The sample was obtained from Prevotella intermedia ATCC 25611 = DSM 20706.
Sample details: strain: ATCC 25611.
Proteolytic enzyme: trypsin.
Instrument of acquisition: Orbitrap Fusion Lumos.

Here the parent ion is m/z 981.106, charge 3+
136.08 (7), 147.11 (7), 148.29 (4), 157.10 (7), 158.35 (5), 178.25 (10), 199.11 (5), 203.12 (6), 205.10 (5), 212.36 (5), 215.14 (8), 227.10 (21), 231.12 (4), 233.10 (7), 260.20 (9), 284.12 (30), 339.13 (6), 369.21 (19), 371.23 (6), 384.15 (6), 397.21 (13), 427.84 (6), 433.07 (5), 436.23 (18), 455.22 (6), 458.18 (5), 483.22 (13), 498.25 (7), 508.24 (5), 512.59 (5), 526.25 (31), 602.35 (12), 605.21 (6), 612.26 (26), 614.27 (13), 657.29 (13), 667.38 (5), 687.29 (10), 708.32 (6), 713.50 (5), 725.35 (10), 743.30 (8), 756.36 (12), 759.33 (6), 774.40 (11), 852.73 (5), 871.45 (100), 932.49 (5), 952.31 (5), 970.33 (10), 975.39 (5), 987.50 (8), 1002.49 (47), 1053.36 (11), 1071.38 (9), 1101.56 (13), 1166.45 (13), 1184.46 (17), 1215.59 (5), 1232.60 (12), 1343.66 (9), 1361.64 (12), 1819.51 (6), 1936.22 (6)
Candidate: TMDC[+119.0041]TGEITLPEGIEMVMPGDNVEIK (confidence 0.80)
Identified fragments: y1 (147.11) | y2 (260.20) | y5 (602.35) | y7 (774.40) | y8 (871.45) | y8²⁺ (436.23) | y9 (1002.49) | y10 (1101.56) | y11 (1232.60) | y12 (1361.64) | b2 (233.10) | b8 (970.33) | b9 (1071.38) | b10 (1184.46) | y3-H2O (371.23) | b8-H2O (952.31) | b9-H2O (1053.36) | b10-H2O (1166.45) | a2 (205.10) | int PE-CO (199.11) | int MV-CO (203.12) | int IT (215.14) | int PE (227.10) | int MV (231.12) | int PEG (284.12) | int PGDN (384.15) | int LPEG (397.21) | int DNVE (458.18) | int PGDNV (483.22) | int PEGIE (526.25) | int PGDNVE (612.26) | int PEGIEM (657.29)